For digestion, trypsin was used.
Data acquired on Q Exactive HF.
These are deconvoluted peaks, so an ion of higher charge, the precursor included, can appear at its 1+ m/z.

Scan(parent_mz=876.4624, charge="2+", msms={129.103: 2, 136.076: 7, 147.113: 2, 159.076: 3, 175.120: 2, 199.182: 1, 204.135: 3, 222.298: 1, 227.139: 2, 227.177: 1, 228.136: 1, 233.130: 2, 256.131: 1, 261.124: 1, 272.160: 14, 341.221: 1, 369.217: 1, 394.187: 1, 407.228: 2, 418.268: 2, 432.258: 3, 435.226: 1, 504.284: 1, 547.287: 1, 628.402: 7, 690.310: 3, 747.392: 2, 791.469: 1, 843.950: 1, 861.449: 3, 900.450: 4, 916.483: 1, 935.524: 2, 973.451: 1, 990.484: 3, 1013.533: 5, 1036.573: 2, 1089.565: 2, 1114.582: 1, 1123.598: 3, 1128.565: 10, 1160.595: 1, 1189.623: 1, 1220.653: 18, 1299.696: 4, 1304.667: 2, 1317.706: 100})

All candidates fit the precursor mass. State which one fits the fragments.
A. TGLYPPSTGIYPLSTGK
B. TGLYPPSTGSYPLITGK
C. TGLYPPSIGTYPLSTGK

Answer: B
The number of matched b and y ions is 10 for A, 13 for B and 9 for C.

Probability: 99%
Ions assigned: 1317.706 = y13; 1220.653 = y12; 272.160 = b3; 136.076 = imm(Y); 628.402 = y6; 1299.696 = y13-H2O; 1123.598 = y11; 204.135 = y2; 159.076 = b2; 407.228 = a4; 129.103 = y1-H2O; 1036.573 = y10; 935.524 = y9; 147.113 = y1; 233.130 = int(YP-CO); 418.268 = y4; 791.469 = y7; 435.226 = b4; 227.177 = int(LI); 199.182 = int(LI-CO); 261.124 = int(YP)